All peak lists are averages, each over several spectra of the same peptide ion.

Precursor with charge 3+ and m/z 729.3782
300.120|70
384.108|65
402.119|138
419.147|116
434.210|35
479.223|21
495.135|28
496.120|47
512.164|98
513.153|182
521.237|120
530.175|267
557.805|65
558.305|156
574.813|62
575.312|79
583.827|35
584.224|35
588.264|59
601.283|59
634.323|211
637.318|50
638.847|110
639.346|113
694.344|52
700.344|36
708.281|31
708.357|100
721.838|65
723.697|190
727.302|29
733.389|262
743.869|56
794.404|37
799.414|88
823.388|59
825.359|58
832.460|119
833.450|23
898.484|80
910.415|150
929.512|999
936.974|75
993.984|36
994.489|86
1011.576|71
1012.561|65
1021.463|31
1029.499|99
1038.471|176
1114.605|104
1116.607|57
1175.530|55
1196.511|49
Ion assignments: 723.70 p-NH3^3+; 1038.47 y9; 910.42 y8; 639.35 b12^2+ 13C; 638.85 b12^2+; 708.36 y6; 1029.50 y19^2+; 799.41 b8; 898.48 b9; 575.31 b11^2+ 13C; 1011.58 b10; 574.81 b11^2+; 588.26 y10^2+; 823.39 y7; 601.28 b6; 743.87 y13^2+; 1175.53 y10; 694.34 y12^2+; 637.32 y5; 993.98 y18^2+; 700.34 b7; 1021.46 y9-NH3
Call: KADTNAVVVLHQSDAGEYLR (confidence 99%)
PTMs: none; Molecular formula: C94H152N28O32; Calculated mass: 2185.1127 Da; Backbone bonds with an ion: 12 of 19

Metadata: The sample was taken from Zea mays. The experiment used CID for fragmentation.